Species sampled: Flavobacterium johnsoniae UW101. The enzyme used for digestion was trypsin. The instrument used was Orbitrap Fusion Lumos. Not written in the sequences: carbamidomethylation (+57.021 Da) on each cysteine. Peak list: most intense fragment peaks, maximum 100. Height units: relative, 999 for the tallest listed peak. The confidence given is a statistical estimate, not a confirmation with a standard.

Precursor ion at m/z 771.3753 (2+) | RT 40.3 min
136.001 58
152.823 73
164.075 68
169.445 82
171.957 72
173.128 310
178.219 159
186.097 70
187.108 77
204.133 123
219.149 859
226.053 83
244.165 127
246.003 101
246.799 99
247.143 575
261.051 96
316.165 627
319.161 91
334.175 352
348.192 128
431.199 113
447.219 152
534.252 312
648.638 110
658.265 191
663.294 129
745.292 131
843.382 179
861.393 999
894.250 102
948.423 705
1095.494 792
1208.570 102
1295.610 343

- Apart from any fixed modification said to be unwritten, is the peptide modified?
  None.

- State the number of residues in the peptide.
  15 residues in total.

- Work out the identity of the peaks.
  y(2) +GK (204.133) | y(3) +D (319.161) | y(5) +GA (447.219) | y(6) +S (534.252) | y(7) +E (663.294) | y(9) +PT (861.393) | y(9)++ (431.199) | y(10) +S (948.423) | y(11) +F (1095.494) | y(12) +I (1208.570) | y(13) +S (1295.610) | b(2) +FV (247.143) | b(3) +S (334.175) | y(2)-NH3 (187.108) | y(9)-H2O (843.382) | b(3)-H2O (316.165) | a(2) (219.149) | internal-SIF (348.192)

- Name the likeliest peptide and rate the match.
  {"FVSIFSPTESGADGK": "99%"}

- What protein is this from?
  Wza (wza, A5FN23), residues 68 to 82.